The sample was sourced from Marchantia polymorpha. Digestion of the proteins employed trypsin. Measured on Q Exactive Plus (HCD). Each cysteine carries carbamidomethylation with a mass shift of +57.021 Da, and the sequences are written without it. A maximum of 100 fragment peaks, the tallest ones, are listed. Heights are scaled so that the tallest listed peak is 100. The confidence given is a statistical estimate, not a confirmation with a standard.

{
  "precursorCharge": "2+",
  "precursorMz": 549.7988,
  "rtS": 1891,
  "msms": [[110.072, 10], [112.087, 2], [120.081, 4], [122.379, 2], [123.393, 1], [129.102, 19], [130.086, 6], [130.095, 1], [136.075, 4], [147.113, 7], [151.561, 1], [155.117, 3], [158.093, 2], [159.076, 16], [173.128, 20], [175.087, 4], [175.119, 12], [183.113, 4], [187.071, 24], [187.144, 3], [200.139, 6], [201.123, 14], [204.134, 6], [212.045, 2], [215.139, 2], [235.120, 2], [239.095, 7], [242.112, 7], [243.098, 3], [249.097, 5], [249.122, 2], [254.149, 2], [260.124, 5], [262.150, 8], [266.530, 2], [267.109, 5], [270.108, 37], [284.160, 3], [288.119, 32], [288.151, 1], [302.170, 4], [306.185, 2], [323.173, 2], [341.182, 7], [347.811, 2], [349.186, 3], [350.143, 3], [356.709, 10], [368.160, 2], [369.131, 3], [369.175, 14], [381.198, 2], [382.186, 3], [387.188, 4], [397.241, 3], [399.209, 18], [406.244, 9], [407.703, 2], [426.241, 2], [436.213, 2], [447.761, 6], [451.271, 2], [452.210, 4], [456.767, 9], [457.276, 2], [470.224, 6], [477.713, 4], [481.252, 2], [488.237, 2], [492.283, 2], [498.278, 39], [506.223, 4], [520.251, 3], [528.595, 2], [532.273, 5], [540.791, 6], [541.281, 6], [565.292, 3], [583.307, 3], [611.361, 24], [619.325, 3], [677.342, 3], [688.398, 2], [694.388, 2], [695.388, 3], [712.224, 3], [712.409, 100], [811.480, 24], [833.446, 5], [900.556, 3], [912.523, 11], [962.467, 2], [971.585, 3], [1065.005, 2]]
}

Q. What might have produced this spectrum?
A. DATVTIVHSR
Chance of being right: 99%

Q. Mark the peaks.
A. 110.072 [imm. H]; 112.087 [imm. R-NH3]; 158.093 [y1-NH3]; 159.076 [a2]; 173.128 [int TV-CO]; 175.119 [y1]; 183.113 [int TV-H2O]; 187.071 [b2]; 187.144 [int TI-CO]; 201.123 [int TV]; 215.139 [int TI]; 260.124 [a3]; 262.150 [y2]; 270.108 [b3-H2O]; 284.160 [int TVT-H2O]; 288.119 [b3]; 302.170 [int TVT]; 306.185 [y5^2]; 356.709 [y6^2]; 369.175 [b4-H2O]; 381.198 [y3-H2O]; 382.186 [y3-NH3]; 387.188 [b4]; 397.241 [y7-H2O^2]; 399.209 [y3]; 406.244 [y7^2]; 447.761 [y8-H2O^2]; 456.767 [y8^2]; 470.224 [b5-H2O]; 481.252 [y4-NH3]; 488.237 [b5]; 492.283 [y9^2]; 498.278 [y4]; 540.791 [precursor-H2O^2]; 541.281 [precursor-NH3^2]; 583.307 [b6-H2O]; 611.361 [y5]; 695.388 [y6-NH3]; 712.409 [y6]; 811.480 [y7]; 912.523 [y8]